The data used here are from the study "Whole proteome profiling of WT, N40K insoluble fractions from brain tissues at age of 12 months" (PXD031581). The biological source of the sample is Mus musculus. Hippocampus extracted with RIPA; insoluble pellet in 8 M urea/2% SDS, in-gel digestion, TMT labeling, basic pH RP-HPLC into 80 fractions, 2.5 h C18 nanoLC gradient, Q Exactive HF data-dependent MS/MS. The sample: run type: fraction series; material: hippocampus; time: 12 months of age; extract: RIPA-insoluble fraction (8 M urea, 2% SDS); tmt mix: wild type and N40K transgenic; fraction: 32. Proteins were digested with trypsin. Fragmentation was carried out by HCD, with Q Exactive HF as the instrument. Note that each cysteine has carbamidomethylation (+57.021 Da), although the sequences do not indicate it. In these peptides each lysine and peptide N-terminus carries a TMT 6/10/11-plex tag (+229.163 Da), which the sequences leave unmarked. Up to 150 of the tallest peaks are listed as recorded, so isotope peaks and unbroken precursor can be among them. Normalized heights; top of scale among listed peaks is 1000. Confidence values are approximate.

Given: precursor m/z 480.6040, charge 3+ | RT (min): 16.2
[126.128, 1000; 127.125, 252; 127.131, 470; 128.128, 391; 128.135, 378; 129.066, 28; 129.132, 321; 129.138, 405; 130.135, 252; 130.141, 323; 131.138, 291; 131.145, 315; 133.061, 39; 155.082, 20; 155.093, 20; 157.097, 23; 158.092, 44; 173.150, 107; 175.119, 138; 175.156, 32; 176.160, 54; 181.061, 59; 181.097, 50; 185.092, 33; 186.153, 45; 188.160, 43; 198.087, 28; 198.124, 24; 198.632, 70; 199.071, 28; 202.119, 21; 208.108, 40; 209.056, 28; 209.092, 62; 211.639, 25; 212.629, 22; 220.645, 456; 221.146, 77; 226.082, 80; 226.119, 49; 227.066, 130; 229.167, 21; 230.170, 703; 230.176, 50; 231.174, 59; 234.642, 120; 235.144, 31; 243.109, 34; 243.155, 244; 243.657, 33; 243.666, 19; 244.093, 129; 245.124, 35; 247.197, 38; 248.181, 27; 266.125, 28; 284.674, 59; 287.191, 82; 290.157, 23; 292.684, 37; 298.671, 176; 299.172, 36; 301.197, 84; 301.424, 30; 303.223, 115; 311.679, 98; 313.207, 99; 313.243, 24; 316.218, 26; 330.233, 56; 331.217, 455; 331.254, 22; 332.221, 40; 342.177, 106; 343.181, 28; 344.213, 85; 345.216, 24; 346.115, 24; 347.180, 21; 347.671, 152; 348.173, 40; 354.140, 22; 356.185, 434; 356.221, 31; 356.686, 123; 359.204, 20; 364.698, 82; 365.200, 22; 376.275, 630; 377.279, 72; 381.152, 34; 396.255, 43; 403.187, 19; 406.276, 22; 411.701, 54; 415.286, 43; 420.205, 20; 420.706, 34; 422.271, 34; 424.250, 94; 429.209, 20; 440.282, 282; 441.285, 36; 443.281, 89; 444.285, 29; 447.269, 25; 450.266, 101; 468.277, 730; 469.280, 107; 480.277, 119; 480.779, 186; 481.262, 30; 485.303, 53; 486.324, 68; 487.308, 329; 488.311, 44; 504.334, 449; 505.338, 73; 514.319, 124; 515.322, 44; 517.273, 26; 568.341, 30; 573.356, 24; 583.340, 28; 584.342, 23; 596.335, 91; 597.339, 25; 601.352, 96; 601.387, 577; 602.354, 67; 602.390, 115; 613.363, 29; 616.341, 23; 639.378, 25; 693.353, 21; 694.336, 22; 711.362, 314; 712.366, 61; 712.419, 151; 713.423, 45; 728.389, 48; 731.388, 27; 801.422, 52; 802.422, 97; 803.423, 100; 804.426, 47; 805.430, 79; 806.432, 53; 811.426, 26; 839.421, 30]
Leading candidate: THQDQPQK - firm
Mods: only the fixed ones
Chemical formula: C56[13C]8H104N16[15N]2O19
Intensity explained: 70%
Protein: Voltage-dependent calcium channel subunit alpha-2/delta-2 (Cacna2d2, Q6PHS9)
Precursor neutral mass: 1438.790 Da
Stretches of unproven order: none
Explained peaks: tag reporter at 126.128; tag reporter at 127.125; tag reporter at 127.131; tag reporter at 128.128; tag reporter at 128.135; tag reporter at 129.132; tag reporter at 129.138; tag reporter at 130.135; tag reporter at 130.141; tag reporter at 131.138; tag reporter at 131.145; QP-28 internal at 198.124; QP internal at 226.119; tag ion at 230.170; tag ion M+1 at 231.174; b2^2+ at 234.642; b2^2+ M+1 at 235.144; QD internal at 244.093; HQ internal at 266.125; b3-17^2+ at 290.157; y3-17^2+ at 292.684; b3^2+ at 298.671; b3^2+ M+1 at 299.172; y3^2+ at 301.197; a1 at 303.223; b1 at 331.217; b1 M+1 at 332.221; b4-18^2+ at 347.180; b4-17^2+ at 347.671; b4-17^2+ M+1 at 348.173; b4^2+ at 356.185; b4^2+ M+1 at 356.686; y1 at 376.275; y1 M+1 at 377.279; HQD internal at 381.152; b5-17^2+ at 411.701; a2 at 440.282; a2 M+1 at 441.285; b2-18 at 450.266; b2 at 468.277; b2 M+1 at 469.280; y2-18 at 486.324; y2-17 at 487.308; y2-17 M+1 at 488.311; y2 at 504.334; y2 M+1 at 505.338; a3 at 568.341; b3 at 596.335; b3 M+1 at 597.339; y3 at 601.387; y3 M+1 at 602.390; b4-18 at 693.353; b4-17 at 694.336; b4 at 711.362; b4 M+1 at 712.366; y4-17 at 712.419; y4-17 M+1 at 713.423; a5 at 811.426; b5 at 839.421